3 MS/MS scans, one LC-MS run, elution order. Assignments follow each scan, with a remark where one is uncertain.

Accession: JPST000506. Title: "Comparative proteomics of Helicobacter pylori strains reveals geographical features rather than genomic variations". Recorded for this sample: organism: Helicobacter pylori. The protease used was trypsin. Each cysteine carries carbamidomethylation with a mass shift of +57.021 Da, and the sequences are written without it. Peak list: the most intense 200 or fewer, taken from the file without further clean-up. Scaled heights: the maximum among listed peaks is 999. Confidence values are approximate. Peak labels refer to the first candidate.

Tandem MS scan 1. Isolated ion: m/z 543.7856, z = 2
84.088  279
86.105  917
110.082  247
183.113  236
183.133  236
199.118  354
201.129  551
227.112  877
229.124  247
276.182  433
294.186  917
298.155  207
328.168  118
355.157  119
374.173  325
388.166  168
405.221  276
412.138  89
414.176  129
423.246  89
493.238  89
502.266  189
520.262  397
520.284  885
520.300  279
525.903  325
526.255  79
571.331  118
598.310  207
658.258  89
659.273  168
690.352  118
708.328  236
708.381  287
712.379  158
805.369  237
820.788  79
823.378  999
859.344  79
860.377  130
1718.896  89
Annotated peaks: no ion series assigned
Candidate sequences: no confident match

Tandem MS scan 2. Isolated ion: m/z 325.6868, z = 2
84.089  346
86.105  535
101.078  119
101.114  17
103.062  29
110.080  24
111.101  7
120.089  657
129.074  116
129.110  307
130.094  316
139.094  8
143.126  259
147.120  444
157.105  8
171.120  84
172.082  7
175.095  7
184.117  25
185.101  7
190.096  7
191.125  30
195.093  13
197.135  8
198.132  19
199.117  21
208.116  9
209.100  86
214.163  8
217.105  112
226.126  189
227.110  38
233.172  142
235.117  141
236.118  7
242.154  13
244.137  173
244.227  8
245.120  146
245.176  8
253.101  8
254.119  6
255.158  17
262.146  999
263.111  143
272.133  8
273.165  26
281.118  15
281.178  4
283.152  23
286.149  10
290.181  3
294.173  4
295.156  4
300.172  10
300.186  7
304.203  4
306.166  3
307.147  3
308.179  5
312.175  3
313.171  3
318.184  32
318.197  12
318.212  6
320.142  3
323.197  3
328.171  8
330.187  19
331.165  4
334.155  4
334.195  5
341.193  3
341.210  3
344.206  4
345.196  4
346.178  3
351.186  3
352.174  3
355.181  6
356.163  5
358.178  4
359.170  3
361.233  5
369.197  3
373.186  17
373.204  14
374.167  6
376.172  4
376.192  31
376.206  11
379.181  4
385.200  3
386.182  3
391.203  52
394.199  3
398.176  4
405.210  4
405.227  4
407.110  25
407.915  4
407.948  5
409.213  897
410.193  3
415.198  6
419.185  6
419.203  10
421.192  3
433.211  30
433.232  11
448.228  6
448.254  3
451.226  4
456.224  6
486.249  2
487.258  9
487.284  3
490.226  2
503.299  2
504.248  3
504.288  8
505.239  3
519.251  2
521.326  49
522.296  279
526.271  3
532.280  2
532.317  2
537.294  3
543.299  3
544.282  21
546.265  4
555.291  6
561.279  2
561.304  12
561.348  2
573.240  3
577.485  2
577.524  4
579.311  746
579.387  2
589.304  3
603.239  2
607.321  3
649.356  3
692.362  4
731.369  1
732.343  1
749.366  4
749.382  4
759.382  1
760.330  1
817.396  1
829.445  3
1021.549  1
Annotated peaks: no ion series assigned
Candidate sequences: unassigned

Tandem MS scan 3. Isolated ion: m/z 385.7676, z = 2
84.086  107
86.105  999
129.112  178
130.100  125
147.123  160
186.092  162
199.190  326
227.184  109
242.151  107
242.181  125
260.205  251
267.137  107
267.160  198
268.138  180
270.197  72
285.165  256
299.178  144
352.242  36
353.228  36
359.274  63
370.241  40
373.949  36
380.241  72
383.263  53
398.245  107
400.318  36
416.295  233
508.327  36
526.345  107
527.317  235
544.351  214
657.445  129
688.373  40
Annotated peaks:
199.19: a2
285.17: internal-QGV
260.21: y2
527.32: y5-17
416.30: y4
544.35: y5
299.18: internal-LQG
657.45: y6
227.18: b2
398.25: internal-LQGV
359.27: y3
Candidate sequences: {"LLQGVLK": 0.95}
Calculated mass: 769.5062 Da; Mass error: +18.8 ppm